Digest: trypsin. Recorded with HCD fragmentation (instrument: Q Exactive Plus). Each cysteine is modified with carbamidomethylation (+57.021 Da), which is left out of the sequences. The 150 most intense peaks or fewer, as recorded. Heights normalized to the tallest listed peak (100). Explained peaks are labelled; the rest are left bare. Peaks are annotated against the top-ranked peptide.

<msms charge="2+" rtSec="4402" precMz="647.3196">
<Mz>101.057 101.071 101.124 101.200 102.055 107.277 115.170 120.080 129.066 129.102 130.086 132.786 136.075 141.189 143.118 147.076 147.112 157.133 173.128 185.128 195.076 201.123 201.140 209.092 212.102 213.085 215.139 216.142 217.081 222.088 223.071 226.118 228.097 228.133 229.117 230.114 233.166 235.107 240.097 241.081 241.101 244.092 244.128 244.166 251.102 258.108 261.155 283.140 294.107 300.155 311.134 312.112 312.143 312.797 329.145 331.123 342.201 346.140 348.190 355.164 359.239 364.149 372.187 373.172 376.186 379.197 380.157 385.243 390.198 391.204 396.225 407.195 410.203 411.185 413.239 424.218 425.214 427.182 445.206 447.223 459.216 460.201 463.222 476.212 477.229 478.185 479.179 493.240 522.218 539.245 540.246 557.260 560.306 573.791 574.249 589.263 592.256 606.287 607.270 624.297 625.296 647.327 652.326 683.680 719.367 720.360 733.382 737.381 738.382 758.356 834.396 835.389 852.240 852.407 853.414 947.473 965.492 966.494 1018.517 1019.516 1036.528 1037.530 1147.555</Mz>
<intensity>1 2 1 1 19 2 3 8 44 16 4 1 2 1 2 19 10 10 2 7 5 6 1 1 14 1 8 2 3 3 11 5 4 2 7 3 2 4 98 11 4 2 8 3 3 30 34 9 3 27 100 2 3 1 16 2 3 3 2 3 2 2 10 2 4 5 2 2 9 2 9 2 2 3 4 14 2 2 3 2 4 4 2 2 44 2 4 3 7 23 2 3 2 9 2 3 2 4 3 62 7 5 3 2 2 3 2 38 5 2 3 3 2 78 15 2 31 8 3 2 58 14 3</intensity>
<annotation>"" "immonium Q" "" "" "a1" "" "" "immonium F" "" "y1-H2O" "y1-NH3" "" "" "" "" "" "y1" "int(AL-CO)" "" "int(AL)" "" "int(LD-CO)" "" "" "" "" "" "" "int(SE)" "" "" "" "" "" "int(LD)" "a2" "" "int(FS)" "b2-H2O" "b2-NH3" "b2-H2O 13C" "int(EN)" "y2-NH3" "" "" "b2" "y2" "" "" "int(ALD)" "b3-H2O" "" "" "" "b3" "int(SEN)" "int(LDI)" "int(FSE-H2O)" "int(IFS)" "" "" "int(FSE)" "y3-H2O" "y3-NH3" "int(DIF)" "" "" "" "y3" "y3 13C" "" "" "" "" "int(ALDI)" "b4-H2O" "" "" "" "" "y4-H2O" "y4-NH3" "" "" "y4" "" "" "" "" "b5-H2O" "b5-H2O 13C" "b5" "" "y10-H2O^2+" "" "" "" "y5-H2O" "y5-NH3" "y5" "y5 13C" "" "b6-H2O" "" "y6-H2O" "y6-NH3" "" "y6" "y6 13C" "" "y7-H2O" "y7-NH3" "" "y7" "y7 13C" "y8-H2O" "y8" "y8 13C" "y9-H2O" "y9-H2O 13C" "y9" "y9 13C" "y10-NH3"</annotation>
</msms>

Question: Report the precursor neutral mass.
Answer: In daltons, 1292.625, from (m/z − 1.00728) × 2.

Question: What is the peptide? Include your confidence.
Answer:
1) EQALDIFSENK | confident

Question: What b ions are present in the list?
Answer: b2, b3 and b5.

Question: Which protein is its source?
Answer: threonine--tRNA ligase (Mp_1g23020, A0AAF6ATB1), residues 231 to 241; it is shared, with other genes numbering 1.